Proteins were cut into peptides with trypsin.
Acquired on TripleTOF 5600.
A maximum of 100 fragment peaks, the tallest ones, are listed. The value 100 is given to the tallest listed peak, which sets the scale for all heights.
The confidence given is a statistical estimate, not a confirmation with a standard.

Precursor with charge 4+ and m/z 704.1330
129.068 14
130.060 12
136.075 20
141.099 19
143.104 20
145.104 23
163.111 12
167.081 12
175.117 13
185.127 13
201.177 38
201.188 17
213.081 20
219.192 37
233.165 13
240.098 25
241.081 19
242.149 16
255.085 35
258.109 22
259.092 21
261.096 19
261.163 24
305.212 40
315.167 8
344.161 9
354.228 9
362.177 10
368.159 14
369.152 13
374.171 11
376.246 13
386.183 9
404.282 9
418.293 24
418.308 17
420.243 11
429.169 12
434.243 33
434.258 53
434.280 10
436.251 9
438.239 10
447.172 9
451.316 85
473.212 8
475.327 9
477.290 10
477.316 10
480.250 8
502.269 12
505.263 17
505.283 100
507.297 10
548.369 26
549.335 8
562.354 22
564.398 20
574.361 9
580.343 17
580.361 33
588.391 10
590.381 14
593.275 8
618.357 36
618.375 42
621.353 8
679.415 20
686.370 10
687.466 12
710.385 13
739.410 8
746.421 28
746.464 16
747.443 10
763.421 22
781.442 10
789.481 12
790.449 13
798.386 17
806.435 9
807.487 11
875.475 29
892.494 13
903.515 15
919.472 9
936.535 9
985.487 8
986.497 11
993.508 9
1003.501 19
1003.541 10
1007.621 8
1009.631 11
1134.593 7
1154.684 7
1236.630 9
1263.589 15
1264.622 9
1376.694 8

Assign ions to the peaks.
- y1 +K[iTRAQ8plex], 451.32
- y2 +E, 580.36
- y4 +QV, 807.49
- y5 +E, 936.54
- b1 +[iTRAQ8plex]-E, 434.26
- b2 +A, 505.28
- b3 +I, 618.38
- b4 +Q, 746.42
- b5 +E, 875.48
- b6 +Q, 1003.54
- b7 +M, 1134.59
- b9 +EI, 1376.69
- y2-18, 562.35
- y4-18, 789.48
- y4-17, 790.45
- y7-18(2+), 580.34
- b6-17, 986.50
- a2, 477.29
- a3, 590.38
- MEI internal, 374.17
- tag ion, 305.21

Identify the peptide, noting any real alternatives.
[iTRAQ8plex]-EAIQEQMEIFLLQEQVEK[iTRAQ8plex]
Reliability: 0.99

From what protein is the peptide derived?
ATP synthase subunit alpha, chloroplastic (atpA, A0A191UJ70), residues 492 to 509; the same sequence is also encoded elsewhere (other genes: 2).